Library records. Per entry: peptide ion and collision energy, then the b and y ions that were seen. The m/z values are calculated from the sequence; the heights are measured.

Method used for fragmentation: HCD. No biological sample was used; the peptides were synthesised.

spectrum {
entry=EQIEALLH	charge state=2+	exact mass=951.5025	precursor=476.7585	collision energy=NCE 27
156.077|59.0 [y(1)];
258.108|37.0 [b(2)];
269.161|34.0 [y(2)];
348.208|18.0 [y(6)++];
371.193|3.0 [b(3)];
382.245|29.0 [y(3)];
412.237|2.0 [y(7)++];
453.282|68.0 [y(4)];
582.325|100.0 [y(5)];
695.409|84.0 [y(6)]
}

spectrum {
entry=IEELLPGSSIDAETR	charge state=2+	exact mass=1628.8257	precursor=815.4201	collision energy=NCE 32
175.119|1.0 [y(1)];
243.134|24.0 [b(2)];
276.167|6.0 [y(2)];
372.177|44.0 [b(3)];
476.246|11.0 [y(4)];
485.261|23.0 [b(4)];
516.751|7.0 [y(10)++];
573.293|2.0 [y(11)++];
591.273|2.0 [y(5)];
598.345|2.0 [b(5)];
791.389|2.0 [y(7)];
878.421|2.0 [y(8)];
935.443|5.0 [y(9)];
1032.496|100.0 [y(10)];
1145.580|7.0 [y(11)];
1258.664|2.0 [y(12)];
1387.706|2.0 [y(13)]
}

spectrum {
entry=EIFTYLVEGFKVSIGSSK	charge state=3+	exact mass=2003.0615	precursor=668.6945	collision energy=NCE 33
147.113|18.0 [y(1)];
234.145|15.0 [y(2)];
243.134|31.0 [b(2)];
321.177|8.0 [y(3)];
378.198|48.0 [y(4)];
390.202|4.0 [b(3)];
491.282|15.0 [y(5)];
505.287|14.0 [y(10)++];
569.809|32.0 [y(11)++];
578.314|58.0 [y(6)];
619.343|51.0 [y(12)++];
675.885|100.0 [y(13)++];
677.383|31.0 [y(7)];
757.417|88.0 [y(14)++];
805.478|28.0 [y(8)];
807.940|51.0 [y(15)++];
881.475|49.0 [y(16)++];
952.546|10.0 [y(9)];
1009.568|54.0 [y(10)];
1138.610|61.0 [y(11)];
1237.679|36.0 [y(12)];
1350.763|10.0 [y(13)]
}

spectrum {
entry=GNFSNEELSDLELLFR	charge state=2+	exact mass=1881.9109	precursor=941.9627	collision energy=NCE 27
172.072|22.0 [b(2)];
175.119|20.0 [y(1)];
319.140|15.0 [b(3)];
322.187|38.0 [y(2)];
406.172|8.0 [b(4)];
435.271|22.0 [y(3)];
548.355|21.0 [y(4)];
677.398|20.0 [y(5)];
790.482|24.0 [y(6)];
891.384|8.0 [b(8)];
905.509|43.0 [y(7)];
992.541|100.0 [y(8)];
1105.625|63.0 [y(9)];
1234.668|53.0 [y(10)];
1363.710|25.0 [y(11)];
1477.753|26.0 [y(12)];
1564.785|25.0 [y(13)]
}

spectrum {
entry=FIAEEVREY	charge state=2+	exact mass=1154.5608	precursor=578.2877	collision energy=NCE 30
261.160|22.0 [b(2)];
332.197|4.0 [b(3)];
467.225|4.0 [y(3)];
566.293|11.0 [y(4)];
695.336|12.0 [y(5)];
824.378|17.0 [y(6)];
895.416|100.0 [y(7)];
1008.500|5.0 [y(8)]
}

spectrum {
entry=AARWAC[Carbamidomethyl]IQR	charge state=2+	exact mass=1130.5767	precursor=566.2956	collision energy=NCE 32
143.081|20.0 [b(2)];
175.119|100.0 [y(1)];
299.183|34.0 [b(3)];
303.178|13.0 [y(2)];
358.668|13.0 [b(6)++];
415.211|3.0 [b(7)++];
416.262|9.0 [y(3)];
479.240|2.0 [b(8)++];
485.262|5.0 [b(4)];
495.259|7.0 [y(7)++];
530.777|4.0 [y(8)++];
556.299|15.0 [b(5)];
576.292|24.0 [y(4)];
647.329|47.0 [y(5)];
716.330|32.0 [b(6)];
829.414|30.0 [b(7)];
833.409|74.0 [y(6)];
957.472|41.0 [b(8)]
}

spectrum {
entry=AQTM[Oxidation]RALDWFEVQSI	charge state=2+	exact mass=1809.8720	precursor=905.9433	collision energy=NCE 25
132.102|10.0 [y(1)];
200.103|6.0 [b(2)];
219.134|6.0 [y(2)];
347.193|38.0 [y(3)];
446.261|8.0 [y(4)];
545.261|12.0 [b(9)++];
575.304|7.0 [y(5)];
618.795|21.0 [b(10)++];
675.324|10.0 [b(6)];
683.316|100.0 [b(11)++];
722.372|5.0 [y(6)];
732.851|33.0 [b(12)++];
788.408|34.0 [b(7)];
796.880|24.0 [b(13)++];
840.396|29.0 [b(14)++];
903.435|29.0 [b(8)];
908.451|7.0 [y(7)];
1089.515|41.0 [b(9)];
1236.583|39.0 [b(10)];
1365.626|35.0 [b(11)];
1464.694|45.0 [b(12)];
1611.784|5.0 [y(13)]
}

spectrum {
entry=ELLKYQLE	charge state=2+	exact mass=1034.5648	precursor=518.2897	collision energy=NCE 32
148.060|100.0 [y(1)];
243.134|31.0 [b(2)];
261.145|50.0 [y(2)];
389.203|8.0 [y(3)];
552.266|8.0 [y(4)];
680.361|37.0 [y(5)];
775.435|24.0 [b(6)];
793.445|41.0 [y(6)];
888.519|6.0 [b(7)]
}

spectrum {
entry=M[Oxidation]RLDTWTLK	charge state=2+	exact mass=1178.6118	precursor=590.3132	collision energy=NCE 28
147.113|100.0 [y(1)];
260.197|71.0 [y(2)];
304.144|4.0 [b(2)];
361.245|36.0 [y(3)];
410.195|11.0 [b(6)++];
417.228|3.0 [b(3)];
460.718|15.0 [b(7)++];
516.795|7.0 [y(8)++];
532.255|49.0 [b(4)];
547.324|6.0 [y(4)];
633.302|24.0 [b(5)];
648.372|44.0 [y(5)];
763.398|7.0 [y(6)];
819.382|46.0 [b(6)];
920.429|88.0 [b(7)];
1032.584|3.0 [y(8)];
1033.514|66.0 [b(8)]
}

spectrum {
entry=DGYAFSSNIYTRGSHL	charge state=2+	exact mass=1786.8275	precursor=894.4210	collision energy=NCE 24
269.161|60.0 [y(2)];
336.119|100.0 [b(3)];
356.193|9.0 [y(3)];
407.156|81.0 [b(4)];
413.214|14.0 [y(4)];
554.225|31.0 [b(5)];
569.315|20.0 [y(5)];
574.296|6.0 [y(10)++];
617.812|21.0 [y(11)++];
641.257|13.0 [b(6)];
670.363|29.0 [y(6)];
691.347|58.0 [y(12)++];
726.865|56.0 [y(13)++];
808.397|20.0 [y(14)++];
828.874|89.0 [b(15)++];
833.426|82.0 [y(7)];
836.908|88.0 [y(15)++];
842.332|5.0 [b(8)];
946.510|30.0 [y(8)];
955.416|23.0 [b(9)];
1060.553|26.0 [y(9)];
1147.585|47.0 [y(10)];
1234.617|72.0 [y(11)];
1381.686|26.0 [y(12)];
1519.681|7.0 [b(14)]
}

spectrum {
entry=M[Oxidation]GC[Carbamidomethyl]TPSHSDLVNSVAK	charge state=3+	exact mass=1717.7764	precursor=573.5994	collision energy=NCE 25
147.113|10.0 [y(1)];
205.064|20.0 [b(2)];
218.150|12.0 [y(2)];
259.650|1.0 [y(5)++];
309.184|2.0 [y(6)++];
365.095|22.0 [b(3)];
394.147|10.0 [b(7)++];
404.250|5.0 [y(4)];
437.663|6.0 [b(8)++];
466.142|8.0 [b(4)];
495.176|10.0 [b(9)++];
518.293|23.0 [y(5)];
535.285|18.0 [y(10)++];
551.718|8.0 [b(10)++];
578.801|12.0 [y(11)++];
601.252|3.0 [b(11)++];
617.362|19.0 [y(6)];
627.328|97.0 [y(12)++];
658.274|4.0 [b(12)++];
677.852|100.0 [y(13)++];
701.790|9.0 [b(13)++];
730.446|10.0 [y(7)];
757.867|61.0 [y(14)++];
786.378|88.0 [y(15)++];
845.473|13.0 [y(8)];
932.505|26.0 [y(9)]
}

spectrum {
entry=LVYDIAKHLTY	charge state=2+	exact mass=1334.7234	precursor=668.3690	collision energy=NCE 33
182.081|27.0 [y(1)];
213.160|100.0 [b(2)];
283.129|47.0 [y(2)];
423.248|9.0 [y(7)++];
470.766|9.0 [b(8)++];
480.761|13.0 [y(8)++];
491.250|25.0 [b(4)];
527.308|7.0 [b(9)++];
533.272|46.0 [y(4)];
562.293|57.0 [y(9)++];
577.832|8.0 [b(10)++];
611.827|15.0 [y(10)++];
661.367|27.0 [y(5)];
732.404|50.0 [y(6)];
845.488|26.0 [y(7)];
940.525|10.0 [b(8)];
960.515|45.0 [y(8)];
1053.609|11.0 [b(9)];
1123.578|77.0 [y(9)];
1222.647|5.0 [y(10)]
}